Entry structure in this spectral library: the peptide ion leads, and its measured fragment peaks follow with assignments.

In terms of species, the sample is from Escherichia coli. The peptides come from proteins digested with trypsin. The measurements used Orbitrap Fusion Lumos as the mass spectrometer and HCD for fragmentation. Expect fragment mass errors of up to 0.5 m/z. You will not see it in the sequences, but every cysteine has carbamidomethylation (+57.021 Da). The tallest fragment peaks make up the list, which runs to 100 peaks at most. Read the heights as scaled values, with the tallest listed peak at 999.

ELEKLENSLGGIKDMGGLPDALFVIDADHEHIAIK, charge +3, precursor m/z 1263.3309
129.36	999	?
130.29	227	?
136.33	415	?
147.29	261	y1
152.24	142	?
169.30	136	?
185.31	189	?
197.34	288	?
213.30	376	?
215.34	482	a2
225.38	222	?
240.36	609	?
243.32	372	b2
244.25	133	?
258.34	264	?
260.38	186	y2
261.36	157	?
283.38	203	?
284.41	824	?
285.35	145	?
331.41	428	y3
332.44	193	?
354.37	157	?
361.31	165	?
369.42	302	?
371.42	223	?
372.39	243	b3
397.41	353	?
398.37	170	?
444.48	193	y4
471.46	323	?
474.40	159	?
482.40	165	b4-H2O
489.41	209	?
500.44	185	b4
516.44	181	?
517.47	202	y9²⁺
544.49	230	?
568.41	188	?
574.54	201	?
581.56	414	y5
582.51	179	y5 13C
584.40	152	?
585.45	145	?
588.48	172	?
590.43	148	?
595.48	415	b5-H2O
596.47	194	?
602.48	521	?
603.44	186	?
613.51	370	b5
614.48	187	b5 13C
615.48	150	?
643.49	210	?
681.55	270	?
701.58	154	?
703.51	205	?
705.41	210	?
710.55	224	y6
724.49	155	b6-H2O
742.55	265	b6
743.58	136	b6 13C
754.67	144	y13²⁺
755.69	140	?
764.42	166	?
774.50	236	?
790.49	170	?
811.57	134	?
818.48	340	?
819.53	196	?
829.60	302	b15²⁺ or y7-H2O
830.59	143	?
847.62	451	y7
848.66	270	y7 13C
887.56	144	?
889.51	224	?
890.58	167	?
917.54	201	?
927.61	174	?
928.72	169	?
929.75	179	?
931.54	169	?
943.62	154	b8
962.61	145	y8
1002.65	334	?
1003.62	168	?
1030.66	193	?
1033.65	302	y9
1034.69	187	y9 13C
1064.59	140	?
1115.72	175	?
1148.71	345	y10
1149.69	292	y10 13C
1177.68	174	?
1248.69	158	?
1360.83	246	y12
1361.80	323	?
1362.77	148	?
1507.88	165	y13
1508.86	143	y13 13C
Est. probability: 99%